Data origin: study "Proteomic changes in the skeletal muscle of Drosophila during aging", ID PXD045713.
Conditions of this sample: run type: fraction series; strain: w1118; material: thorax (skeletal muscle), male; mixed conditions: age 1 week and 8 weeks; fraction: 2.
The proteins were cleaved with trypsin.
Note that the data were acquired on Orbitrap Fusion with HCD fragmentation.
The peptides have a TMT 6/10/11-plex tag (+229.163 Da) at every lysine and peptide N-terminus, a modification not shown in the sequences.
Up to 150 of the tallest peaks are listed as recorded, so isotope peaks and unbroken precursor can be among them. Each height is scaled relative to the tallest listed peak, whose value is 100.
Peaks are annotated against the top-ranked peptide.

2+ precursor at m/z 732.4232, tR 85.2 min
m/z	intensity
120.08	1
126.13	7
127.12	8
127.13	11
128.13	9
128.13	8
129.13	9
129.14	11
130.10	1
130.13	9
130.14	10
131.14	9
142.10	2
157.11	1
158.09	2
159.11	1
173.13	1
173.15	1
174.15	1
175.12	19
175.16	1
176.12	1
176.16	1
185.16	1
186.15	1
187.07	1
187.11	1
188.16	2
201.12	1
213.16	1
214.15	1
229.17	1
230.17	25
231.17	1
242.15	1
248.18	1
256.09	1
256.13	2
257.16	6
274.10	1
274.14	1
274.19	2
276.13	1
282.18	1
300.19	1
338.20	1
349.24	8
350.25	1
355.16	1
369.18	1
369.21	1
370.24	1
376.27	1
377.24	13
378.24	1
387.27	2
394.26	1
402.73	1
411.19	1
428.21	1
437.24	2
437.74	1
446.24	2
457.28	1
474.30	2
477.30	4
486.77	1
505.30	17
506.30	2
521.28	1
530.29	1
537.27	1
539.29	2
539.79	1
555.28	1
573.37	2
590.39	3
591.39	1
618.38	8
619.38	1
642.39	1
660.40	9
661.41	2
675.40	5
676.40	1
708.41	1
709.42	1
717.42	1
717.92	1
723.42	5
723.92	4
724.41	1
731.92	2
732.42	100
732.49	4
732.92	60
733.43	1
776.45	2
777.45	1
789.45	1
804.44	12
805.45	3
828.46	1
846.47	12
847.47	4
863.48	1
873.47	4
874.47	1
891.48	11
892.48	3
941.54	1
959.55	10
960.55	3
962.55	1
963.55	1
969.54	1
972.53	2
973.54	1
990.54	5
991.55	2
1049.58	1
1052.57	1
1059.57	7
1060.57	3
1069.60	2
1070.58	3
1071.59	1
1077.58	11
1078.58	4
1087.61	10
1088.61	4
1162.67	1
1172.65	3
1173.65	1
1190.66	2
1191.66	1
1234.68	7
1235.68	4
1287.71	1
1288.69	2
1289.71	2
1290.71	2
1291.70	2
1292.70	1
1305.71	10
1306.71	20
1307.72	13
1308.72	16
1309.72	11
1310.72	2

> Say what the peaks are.
* 175.12 = y1
* 274.19 = y2
* 387.27 = y3
* 474.30 = y4
* 573.37 = y5
* 660.40 = y6
* 789.45 = y7
* 846.47 = y8
* 959.55 = y9
* 1087.61 = y10
* 377.24 = b1
* 505.30 = b2
* 618.38 = b3
* 675.40 = b4
* 804.44 = b5
* 891.48 = b6
* 990.54 = b7
* 1077.58 = b8
* 1190.66 = b9
* 157.11 = y1-H2O
* 158.09 = y1-NH3
* 257.16 = y2-NH3
* 370.24 = y3-NH3
* 457.28 = y4-NH3
* 642.39 = y6-H2O
* 828.46 = y8-H2O
* 941.54 = y9-H2O
* 1069.60 = y10-H2O
* 1070.58 = y10-NH3
* 873.47 = b6-H2O
* 972.53 = b7-H2O
* 1059.57 = b8-H2O
* 1172.65 = b9-H2O
* 349.24 = a1
* 477.30 = a2
* 590.39 = a3
* 776.45 = a5
* 863.48 = a6
* 962.55 = a7
* 1049.58 = a8
* 1162.67 = a9
* 723.42 = prec-H2O(2+)
* 732.42 = prec(2+)
* 159.11 = SV-CO internal
* 173.13 = SI-CO internal
* 185.16 = IV-CO internal
* 187.07 = GE internal
* 187.11 = SV internal
* 201.12 = SI internal
* 213.16 = IV internal
* 214.15 = QL-CO internal
* 242.15 = QL internal
* 256.09 = GES-H2O internal
* 256.13 = SVS-H2O internal
* 274.10 = GES internal
* 274.14 = SVS internal
* 282.18 = VSI-H2O internal
* 300.19 = VSI internal
* 428.21 = QLGE internal
* 120.08 = imm(F)
* 230.17 = tag ion
* 126.13 = reporter
* 127.12 = reporter
* 127.13 = reporter
* 128.13 = reporter
* 128.13 = reporter
* 129.13 = reporter
* 129.14 = reporter
* 130.13 = reporter
* 130.14 = reporter
* 131.14 = reporter
* 176.12 = y1 M+1
* 231.17 = tag ion M+1
* 350.25 = a1 M+1
* 378.24 = b1 M+1
* 506.30 = b2 M+1
* 591.39 = a3 M+1
* 619.38 = b3 M+1
* 661.41 = y6 M+1
* 676.40 = b4 M+1
* 723.92 = prec-H2O(2+) M+1
* 724.41 = prec-H2O(2+) M+2
* 732.92 = prec(2+) M+1
* 733.43 = prec(2+) M+2
* 777.45 = a5 M+1
* 805.45 = b5 M+1
* 847.47 = y8 M+1
* 874.47 = b6-H2O M+1
* 892.48 = b6 M+1
* 960.55 = y9 M+1
* 963.55 = a7 M+1
* 973.54 = b7-H2O M+1
* 991.55 = b7 M+1
* 1060.57 = b8-H2O M+1
* 1071.59 = y10-NH3 M+1
* 1078.58 = b8 M+1
* 1088.61 = y10 M+1
* 1173.65 = b9-H2O M+1
* 1191.66 = b9 M+1

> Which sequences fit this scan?
FQLGESVSIVR, 99%

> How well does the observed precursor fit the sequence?
A theoretical m/z of 732.4246 puts the error at -1.9 ppm.

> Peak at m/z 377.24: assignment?
The peak at m/z 377.24 belongs to b1, i.e. the first residue (F), charge 1+.